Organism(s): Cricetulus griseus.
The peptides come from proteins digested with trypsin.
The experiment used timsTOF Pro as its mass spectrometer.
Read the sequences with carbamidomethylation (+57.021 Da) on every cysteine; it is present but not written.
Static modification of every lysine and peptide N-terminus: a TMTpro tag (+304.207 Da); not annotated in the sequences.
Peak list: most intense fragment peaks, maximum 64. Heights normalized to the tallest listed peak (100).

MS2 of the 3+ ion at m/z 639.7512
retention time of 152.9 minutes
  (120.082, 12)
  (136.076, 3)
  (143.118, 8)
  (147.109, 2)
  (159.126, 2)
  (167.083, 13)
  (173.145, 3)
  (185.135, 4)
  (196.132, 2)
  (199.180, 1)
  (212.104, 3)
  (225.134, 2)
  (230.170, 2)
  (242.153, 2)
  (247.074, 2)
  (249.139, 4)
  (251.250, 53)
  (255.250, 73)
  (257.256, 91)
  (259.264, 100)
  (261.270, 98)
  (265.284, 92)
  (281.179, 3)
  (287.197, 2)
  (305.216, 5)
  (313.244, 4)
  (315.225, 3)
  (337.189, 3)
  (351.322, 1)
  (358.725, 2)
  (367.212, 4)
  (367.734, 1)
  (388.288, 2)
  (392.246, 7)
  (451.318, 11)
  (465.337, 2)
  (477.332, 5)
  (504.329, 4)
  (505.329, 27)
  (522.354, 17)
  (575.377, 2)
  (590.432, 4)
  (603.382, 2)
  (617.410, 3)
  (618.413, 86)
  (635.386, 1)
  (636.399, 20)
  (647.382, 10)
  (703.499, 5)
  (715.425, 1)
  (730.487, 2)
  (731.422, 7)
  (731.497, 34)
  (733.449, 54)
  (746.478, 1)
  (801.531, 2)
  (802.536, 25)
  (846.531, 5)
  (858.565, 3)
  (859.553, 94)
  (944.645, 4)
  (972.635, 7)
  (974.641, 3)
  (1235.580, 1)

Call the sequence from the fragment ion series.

Taking the precursor at m/z 639.7512 with its charge of 3+, we get a neutral mass of 1916.232 Da.

The y series goes from the C-terminus, and its starting value is water plus a proton (19.018):
y1 451.318: +432.300 = K(+304.21)
y2 522.354: +71.036 = A
y3 636.399: +114.045 = N
y4 733.449: +97.050 = P
y5 846.531: +113.082 = L/I
Mass difference, last y ion to MH+: 1070.71 = a gap, not read here

Take a proton (1.007) as the start and read the b series from the N-terminus:
b1 392.246: +391.239 = S with the terminal +304.21
b2 505.329: +113.083 = L/I
b3 618.413: +113.084 = L/I
b4 731.497: +113.084 = L/I
b5 802.536: +71.039 = A
b6 859.553: +57.017 = G
b7 972.635: +113.082 = L/I

The complement of y 846.531 lies 99.08 from b 972.635: V

Match = SIIIAGIVLPNAK, mass (calc.) = 1916.232 Da. The masses do not tell L from I, so that choice is not read from the ladders.

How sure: 0.99
Interpreted peaks: {"305.22": "intact tag", "392.25": "b1", "451.32": "y1", "477.33": "a2", "505.33": "b2", "522.35": "y2", "618.41": "b3", "636.40": "y3", "703.50": "a4", "731.50": "b4", "733.45": "y4", "802.54": "b5", "846.53": "y5", "859.55": "b6", "944.65": "a7", "972.64": "b7"}